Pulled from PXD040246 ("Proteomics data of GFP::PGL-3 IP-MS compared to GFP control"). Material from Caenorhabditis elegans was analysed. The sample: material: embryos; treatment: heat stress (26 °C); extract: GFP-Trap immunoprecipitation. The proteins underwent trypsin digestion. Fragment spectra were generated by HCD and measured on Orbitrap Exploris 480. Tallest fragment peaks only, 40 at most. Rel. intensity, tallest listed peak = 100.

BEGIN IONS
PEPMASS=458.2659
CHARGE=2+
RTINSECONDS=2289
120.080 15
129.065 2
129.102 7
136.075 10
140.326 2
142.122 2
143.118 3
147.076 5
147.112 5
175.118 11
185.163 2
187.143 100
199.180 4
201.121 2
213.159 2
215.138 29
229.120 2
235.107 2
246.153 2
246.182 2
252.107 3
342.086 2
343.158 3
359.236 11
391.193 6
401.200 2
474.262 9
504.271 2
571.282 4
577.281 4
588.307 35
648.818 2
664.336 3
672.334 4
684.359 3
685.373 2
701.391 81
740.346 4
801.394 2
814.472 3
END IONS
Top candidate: TLLNDLAR [99%]
Elemental formula: C39H70N12O13; Theoretical neutral mass: 914.5185 Da; Mass error: -1.4 ppm; Cleavages seen: 7 of 7; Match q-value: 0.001; Protein match: Nuclear speckle splicing regulatory protein 1 homolog (ccdc-55, Q09252); Observed mass: 914.517 Da
Peak assignments:
175.12,y1
246.15,y2
359.24,y3
474.26,y4
588.31,y5
701.39,y6
814.47,y7
215.14,b2
229.12,y4-NH3++
571.28,y5-NH3
684.36,y6-NH3
187.14,a2
343.16,internal LND